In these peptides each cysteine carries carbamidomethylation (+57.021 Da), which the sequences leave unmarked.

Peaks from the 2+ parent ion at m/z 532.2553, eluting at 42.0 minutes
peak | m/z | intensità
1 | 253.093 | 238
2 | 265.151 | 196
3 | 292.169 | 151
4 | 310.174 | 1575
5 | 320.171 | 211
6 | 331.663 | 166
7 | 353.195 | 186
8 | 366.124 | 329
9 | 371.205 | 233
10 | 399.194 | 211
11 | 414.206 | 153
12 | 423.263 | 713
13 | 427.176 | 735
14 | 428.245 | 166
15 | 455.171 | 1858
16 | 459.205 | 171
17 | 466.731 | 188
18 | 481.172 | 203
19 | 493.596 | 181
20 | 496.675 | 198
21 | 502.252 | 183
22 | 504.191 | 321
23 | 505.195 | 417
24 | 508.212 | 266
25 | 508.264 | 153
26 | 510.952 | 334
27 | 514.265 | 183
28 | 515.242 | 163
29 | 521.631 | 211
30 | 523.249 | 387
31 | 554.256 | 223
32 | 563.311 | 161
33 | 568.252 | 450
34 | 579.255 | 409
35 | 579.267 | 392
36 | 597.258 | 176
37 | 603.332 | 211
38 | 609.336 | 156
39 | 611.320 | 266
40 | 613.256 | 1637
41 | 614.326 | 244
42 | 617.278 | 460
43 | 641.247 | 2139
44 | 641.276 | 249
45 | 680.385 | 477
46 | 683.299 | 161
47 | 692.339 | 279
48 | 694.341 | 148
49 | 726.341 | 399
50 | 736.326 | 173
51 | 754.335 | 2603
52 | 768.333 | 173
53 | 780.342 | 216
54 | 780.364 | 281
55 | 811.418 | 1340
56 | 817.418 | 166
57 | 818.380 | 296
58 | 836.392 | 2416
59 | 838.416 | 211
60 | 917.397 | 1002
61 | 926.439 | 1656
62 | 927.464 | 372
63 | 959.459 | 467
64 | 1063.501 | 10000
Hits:
1) HDMAWIYK, firm
Mods: none; Chemical formula: C50H70N12O12S; Calculated monoisotopic mass: 1062.4957 Da; Precursor error: +0.3 ppm; Bonds covered: 7 of 7; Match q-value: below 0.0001; Measured neutral mass: 1062.496 Da; Order taken from the database: none
Ions assigned: 310.174 -> y2; 423.263 -> y3; 609.336 -> y4; 680.385 -> y5; 811.418 -> y6; 926.439 -> y7; 253.093 -> b2; 455.171 -> b4; 641.247 -> b5; 754.335 -> b6; 917.397 -> b7; 459.205 -> b7++; 366.124 -> b3-H2O; 736.326 -> b6-H2O; 427.176 -> a4; 613.256 -> a5; 726.341 -> a6; 523.249 -> parent-H2O++; 1063.501 -> parent; 502.252 -> internal MAWI; 504.191 -> internal DMAW

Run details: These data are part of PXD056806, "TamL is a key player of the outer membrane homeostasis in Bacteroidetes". Sample source (organism): Flavobacterium johnsoniae. Recorded for this sample: medium: CYE medium. The digesting enzyme was trypsin. Spectra were acquired on timsTOF Pro.